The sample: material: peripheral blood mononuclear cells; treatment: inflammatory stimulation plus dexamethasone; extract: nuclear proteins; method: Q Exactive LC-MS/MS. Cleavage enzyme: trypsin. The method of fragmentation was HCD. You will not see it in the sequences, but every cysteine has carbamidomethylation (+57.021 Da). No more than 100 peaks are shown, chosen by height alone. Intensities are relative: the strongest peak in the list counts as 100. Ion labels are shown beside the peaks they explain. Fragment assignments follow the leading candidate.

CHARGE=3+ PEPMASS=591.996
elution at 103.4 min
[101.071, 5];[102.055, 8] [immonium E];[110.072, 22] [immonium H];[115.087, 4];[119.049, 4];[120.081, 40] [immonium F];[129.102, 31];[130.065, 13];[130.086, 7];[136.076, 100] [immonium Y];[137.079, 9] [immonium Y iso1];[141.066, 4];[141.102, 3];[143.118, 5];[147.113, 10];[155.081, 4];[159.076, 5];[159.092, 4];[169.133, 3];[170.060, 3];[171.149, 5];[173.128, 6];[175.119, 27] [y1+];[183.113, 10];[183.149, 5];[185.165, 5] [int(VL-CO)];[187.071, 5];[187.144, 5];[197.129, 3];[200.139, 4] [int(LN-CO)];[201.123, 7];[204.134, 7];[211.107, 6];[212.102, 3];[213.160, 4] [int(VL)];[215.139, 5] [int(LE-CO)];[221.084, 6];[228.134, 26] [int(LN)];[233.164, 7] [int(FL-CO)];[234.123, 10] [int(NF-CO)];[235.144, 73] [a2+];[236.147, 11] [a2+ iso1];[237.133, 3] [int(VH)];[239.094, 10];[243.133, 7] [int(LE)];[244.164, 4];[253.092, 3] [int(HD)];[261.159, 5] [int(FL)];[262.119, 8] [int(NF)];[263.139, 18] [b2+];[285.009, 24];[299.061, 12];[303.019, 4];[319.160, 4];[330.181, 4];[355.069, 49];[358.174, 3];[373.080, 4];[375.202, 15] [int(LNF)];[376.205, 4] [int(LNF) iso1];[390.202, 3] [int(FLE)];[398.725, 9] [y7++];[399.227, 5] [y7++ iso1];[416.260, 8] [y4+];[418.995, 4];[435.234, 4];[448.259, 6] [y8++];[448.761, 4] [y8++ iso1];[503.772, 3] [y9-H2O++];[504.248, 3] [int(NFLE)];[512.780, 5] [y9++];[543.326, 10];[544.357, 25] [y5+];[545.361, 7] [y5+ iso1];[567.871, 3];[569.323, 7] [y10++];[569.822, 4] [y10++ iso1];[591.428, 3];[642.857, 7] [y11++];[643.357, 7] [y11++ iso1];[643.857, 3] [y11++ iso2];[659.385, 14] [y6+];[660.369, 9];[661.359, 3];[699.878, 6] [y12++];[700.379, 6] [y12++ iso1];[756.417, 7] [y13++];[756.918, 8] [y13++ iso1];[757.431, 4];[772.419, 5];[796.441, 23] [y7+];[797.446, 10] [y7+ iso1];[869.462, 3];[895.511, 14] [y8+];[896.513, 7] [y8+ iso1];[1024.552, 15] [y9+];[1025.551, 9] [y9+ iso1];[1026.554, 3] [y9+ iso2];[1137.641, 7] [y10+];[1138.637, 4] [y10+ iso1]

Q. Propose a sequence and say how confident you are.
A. YVLNFLEVHDKGALR (prob. 99%)